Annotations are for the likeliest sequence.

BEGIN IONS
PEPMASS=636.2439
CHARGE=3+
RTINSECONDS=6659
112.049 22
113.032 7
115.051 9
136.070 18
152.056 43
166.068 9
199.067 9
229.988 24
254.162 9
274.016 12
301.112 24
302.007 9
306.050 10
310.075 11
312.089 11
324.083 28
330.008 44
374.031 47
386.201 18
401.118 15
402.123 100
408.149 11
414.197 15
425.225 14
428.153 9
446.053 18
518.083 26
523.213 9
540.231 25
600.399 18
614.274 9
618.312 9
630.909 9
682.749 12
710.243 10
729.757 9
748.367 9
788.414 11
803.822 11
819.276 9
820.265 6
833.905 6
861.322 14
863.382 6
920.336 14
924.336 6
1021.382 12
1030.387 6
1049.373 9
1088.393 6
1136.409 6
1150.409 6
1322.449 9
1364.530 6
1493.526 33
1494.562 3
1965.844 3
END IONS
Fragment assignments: 540.231 (y_4), 1049.373 (y_6), 1150.409 (y_7), 1322.449 (y_9), 1493.526 (y_11), 803.822 (y_12^2), 861.322 (y_13^2), 115.051 (b_2), 301.112 (b_4), 414.197 (b_5), 523.213 (y_4-NH3), 710.243 (y_10-NH3^2), 386.201 (a_5)
Rank 1: GGADLGNGDTTC(gsh)DSYR
Probability: 90%
Mods: glutathionylation on C12
Formula: C72H111N23O34S2
Theoretical neutral mass: 1905.7105 Da
Precursor mass error: -0.3 ppm
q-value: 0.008

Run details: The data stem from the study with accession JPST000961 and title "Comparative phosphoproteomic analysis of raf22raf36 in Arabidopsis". Organism of origin: Arabidopsis thaliana. Digestion: trypsin. The measurements were made on TripleTOF 5600.